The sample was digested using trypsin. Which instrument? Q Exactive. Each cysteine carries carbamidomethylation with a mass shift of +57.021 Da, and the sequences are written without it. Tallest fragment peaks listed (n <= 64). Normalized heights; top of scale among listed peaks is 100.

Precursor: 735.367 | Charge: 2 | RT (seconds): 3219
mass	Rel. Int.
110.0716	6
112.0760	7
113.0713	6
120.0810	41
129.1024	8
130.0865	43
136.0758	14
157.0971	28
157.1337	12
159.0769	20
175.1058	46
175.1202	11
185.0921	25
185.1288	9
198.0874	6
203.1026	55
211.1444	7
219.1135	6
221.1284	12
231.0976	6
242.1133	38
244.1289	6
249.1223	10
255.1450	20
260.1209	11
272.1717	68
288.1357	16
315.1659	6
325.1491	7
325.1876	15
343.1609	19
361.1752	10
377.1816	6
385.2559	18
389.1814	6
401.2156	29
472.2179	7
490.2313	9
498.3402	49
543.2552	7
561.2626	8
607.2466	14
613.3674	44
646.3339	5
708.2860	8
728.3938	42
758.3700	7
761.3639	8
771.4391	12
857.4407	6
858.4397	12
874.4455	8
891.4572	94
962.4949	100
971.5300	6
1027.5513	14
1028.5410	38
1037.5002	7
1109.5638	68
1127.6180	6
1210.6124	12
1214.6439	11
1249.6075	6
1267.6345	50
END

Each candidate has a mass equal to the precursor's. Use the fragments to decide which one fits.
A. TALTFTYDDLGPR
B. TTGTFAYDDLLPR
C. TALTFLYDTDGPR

B: TTGTFAYDDLLPR.

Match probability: 99%
Matched peaks:
120.0810,imm. F
136.0758,imm. Y
159.0769,int TG
175.1058,a2
175.1202,y1
185.0921,b2-H2O
203.1026,b2
211.1444,int LP
219.1135,int FA
221.1284,int TF-CO
242.1133,b3-H2O
249.1223,int TF
255.1450,y2-NH3
260.1209,b3
272.1717,y2
343.1609,b4-H2O
361.1752,b4
377.1816,int GTFA
385.2559,y3
490.2313,b5-H2O
498.3402,y4
561.2626,b6-H2O
613.3674,y5
728.3938,y6
891.4572,y7
962.4949,y8
1109.5638,y9
1210.6124,y10
1267.6345,y11